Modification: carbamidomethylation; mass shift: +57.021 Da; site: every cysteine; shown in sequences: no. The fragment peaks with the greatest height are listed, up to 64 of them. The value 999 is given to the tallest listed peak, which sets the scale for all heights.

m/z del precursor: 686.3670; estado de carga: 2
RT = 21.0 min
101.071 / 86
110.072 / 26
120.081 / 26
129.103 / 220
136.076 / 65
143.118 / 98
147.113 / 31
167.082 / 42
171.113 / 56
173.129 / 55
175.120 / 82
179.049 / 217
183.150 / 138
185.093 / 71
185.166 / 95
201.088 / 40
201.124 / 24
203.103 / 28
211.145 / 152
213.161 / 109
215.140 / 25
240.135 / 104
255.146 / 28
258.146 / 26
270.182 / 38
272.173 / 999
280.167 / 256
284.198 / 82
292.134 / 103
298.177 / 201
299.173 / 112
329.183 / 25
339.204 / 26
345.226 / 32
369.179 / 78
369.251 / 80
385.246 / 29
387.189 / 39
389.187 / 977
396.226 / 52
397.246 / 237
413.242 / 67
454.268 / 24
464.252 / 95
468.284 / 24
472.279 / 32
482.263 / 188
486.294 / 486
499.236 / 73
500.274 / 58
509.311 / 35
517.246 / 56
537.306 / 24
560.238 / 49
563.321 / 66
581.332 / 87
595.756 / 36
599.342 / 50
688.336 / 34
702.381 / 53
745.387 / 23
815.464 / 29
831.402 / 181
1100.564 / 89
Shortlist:
1. VLAEKPAEFDPR, probability 99%
PTMs: none
Explained intensity: 27%
Bond coverage: 6 of 11
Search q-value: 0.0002
Neutral mass: 1370.719 Da
Residues the ladder does not order: V1-L2, P6-D10
Ions assigned:
101.071 / 86 [n/a]
110.072 / 26 [n/a]
120.081 / 26 [Imm-F]
129.103 / 220 [n/a]
136.076 / 65 [n/a]
143.118 / 98 [n/a]
147.113 / 31 [n/a]
167.082 / 42 [n/a]
171.113 / 56 [n/a]
173.129 / 55 [n/a]
175.120 / 82 [y1]
179.049 / 217 [n/a]
183.150 / 138 [n/a]
185.093 / 71 [n/a]
185.166 / 95 [a2]
201.088 / 40 [n/a]
201.124 / 24 [n/a]
203.103 / 28 [n/a]
211.145 / 152 [n/a]
213.161 / 109 [b2]
215.140 / 25 [n/a]
240.135 / 104 [n/a]
255.146 / 28 [y2-NH3]
258.146 / 26 [n/a]
270.182 / 38 [n/a]
272.173 / 999 [y2]
280.167 / 256 [n/a]
284.198 / 82 [b3]
292.134 / 103 [n/a]
298.177 / 201 [n/a]
299.173 / 112 [n/a]
329.183 / 25 [internal AEK]
339.204 / 26 [n/a]
345.226 / 32 [n/a]
369.179 / 78 [n/a]
369.251 / 80 [n/a]
385.246 / 29 [a4]
387.189 / 39 [n/a]
389.187 / 977 [n/a]
396.226 / 52 [n/a]
397.246 / 237 [n/a]
413.242 / 67 [b4]
454.268 / 24 [n/a]
464.252 / 95 [n/a]
468.284 / 24 [n/a]
472.279 / 32 [n/a]
482.263 / 188 [n/a]
486.294 / 486 [n/a]
499.236 / 73 [n/a]
500.274 / 58 [n/a]
509.311 / 35 [n/a]
517.246 / 56 [y4-NH3]
537.306 / 24 [n/a]
560.238 / 49 [internal PAEFD]
563.321 / 66 [n/a]
581.332 / 87 [n/a]
595.756 / 36 [n/a]
599.342 / 50 [n/a]
688.336 / 34 [n/a]
702.381 / 53 [n/a]
745.387 / 23 [n/a]
815.464 / 29 [n/a]
831.402 / 181 [y7]
1100.564 / 89 [b10]

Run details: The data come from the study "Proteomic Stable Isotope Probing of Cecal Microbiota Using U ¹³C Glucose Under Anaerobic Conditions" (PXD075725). Conditions of this sample: organism: mouse cecal microbiota; treatment: 100% U-13C glucose labelling; medium: deoxygenated M9 medium with 0.3 g/L sodium thioglycolate; setting: anaerobic incubation. Protease used: trypsin. Acquired on Orbitrap Fusion Lumos with HCD.